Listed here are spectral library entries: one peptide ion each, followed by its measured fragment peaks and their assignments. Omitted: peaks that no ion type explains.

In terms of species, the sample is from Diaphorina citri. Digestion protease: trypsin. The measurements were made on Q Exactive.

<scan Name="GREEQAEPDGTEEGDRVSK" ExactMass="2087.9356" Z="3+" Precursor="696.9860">
<mz_array>147.113 185.092 197.103 213.087 234.145 245.161 270.108 331.186 371.155 472.217 489.317 510.752 530.261 539.264 600.274 636.298 643.316 645.303 661.363 671.310 691.320 772.360 783.331 790.409 800.354 878.879 919.449 1012.440 1020.501 1069.463 1077.521 1192.544 1289.603</mz_array>
<intensity_array>5.8 5.0 5.5 17.9 11.2 4.7 11.5 4.7 4.5 11.8 11.5 4.8 7.8 17.8 21.3 10.3 13.4 43.7 25.3 39.5 18.8 23.4 4.7 23.7 100.0 5.9 20.1 14.6 4.8 6.5 16.4 9.5 26.8</intensity_array>
<assignment>"y(1)+" "internal PD-CO" "b(2)-NH3+" "internal PD" "y(2)+" "y(4)++" "internal PDG" "y(6)++" "internal PDGT" "b(4)+" "y(4)+" "y(9)++" "y(10)-H2O++" "y(10)++" "b(5)+" "y(12)-H2O++" "a(6)+" "y(12)++" "y(6)+" "b(6)+" "precursor-NH3+++" "a(7)+" "b(7)-NH3+" "y(7)+" "b(7)+" "b(16)++" "y(8)+" "b(9)+" "y(9)+" "b(10)+" "y(10)+" "y(11)+" "y(12)+"</assignment>
</scan>
Probability: 99%

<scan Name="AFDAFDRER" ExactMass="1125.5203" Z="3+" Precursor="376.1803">
<mz_array>88.040 112.087 120.081 158.092 159.076 175.119 187.071 191.117 219.112 230.634 235.108 263.102 304.162 353.171 397.201 454.714 528.250 558.262 705.328</mz_array>
<intensity_array>2.5 3.8 100.0 2.6 9.4 12.2 4.4 28.5 3.7 18.1 2.2 5.2 3.1 2.0 27.4 23.8 10.1 7.2 4.8</intensity_array>
<assignment>"imm D" "imm R-NH3" "imm F" "y(1)-NH3+" "internal DA-CO" "y(1)+" "internal DA" "a(2)+" "b(2)+" "y(3)++" "internal FD-CO" "internal FD" "y(2)+" "y(5)-NH3++" "y(6)++" "y(7)++" "y(8)++" "y(4)-NH3+" "y(5)-NH3+"</assignment>
</scan>
Probability: 99%

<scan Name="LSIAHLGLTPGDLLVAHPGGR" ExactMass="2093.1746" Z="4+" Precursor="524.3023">
<mz_array>173.129 175.119 181.108 201.124 209.103 251.150 262.141 270.108 322.187 347.192 369.188 383.194 386.214 396.888 397.221 409.218 460.279 504.292 522.303 546.302 594.308 594.831 692.410 693.381 805.495 806.468</mz_array>
<intensity_array>17.7 8.9 8.8 13.0 14.8 9.6 16.9 51.0 21.2 13.8 10.4 19.2 100.0 23.2 26.2 10.9 10.2 11.5 21.3 14.6 71.2 21.8 22.5 63.5 19.4 23.4</intensity_array>
<assignment>"a(2)+" "y(1)+" "internal AH-CO" "b(2)+" "internal AH" "internal HL" "y(5)++" "internal PGD" "internal IAH" "y(7)++" "y(4)-NH3+" "internal PGDL" "y(4)+" "y(12)+++" "y(12)+++ isotope" "internal SIAH" "y(9)++" "b(5)-H2O+" "b(5)+" "y(11)++" "y(6)+" "y(12)++" "b(7)+" "y(7)+" "b(8)+" "y(8)+"</assignment>
</scan>
Probability: 99%

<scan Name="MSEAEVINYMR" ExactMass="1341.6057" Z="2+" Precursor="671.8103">
<mz_array>102.055 104.053 136.076 191.085 201.069 219.079 330.111 583.256 696.345 795.418 924.452 995.498 1124.536 1211.573</mz_array>
<intensity_array>25.1 83.4 52.8 33.7 34.0 40.8 41.2 29.8 100.0 67.7 67.1 67.2 38.7 30.4</intensity_array>
<assignment>"imm E" "imm M" "imm Y" "a(2)+" "b(2)-H2O+" "b(2)+" "b(3)-H2O+" "y(4)+" "y(5)+" "y(6)+" "y(7)+" "y(8)+" "y(9)+" "y(10)+"</assignment>
</scan>
Probability: 99%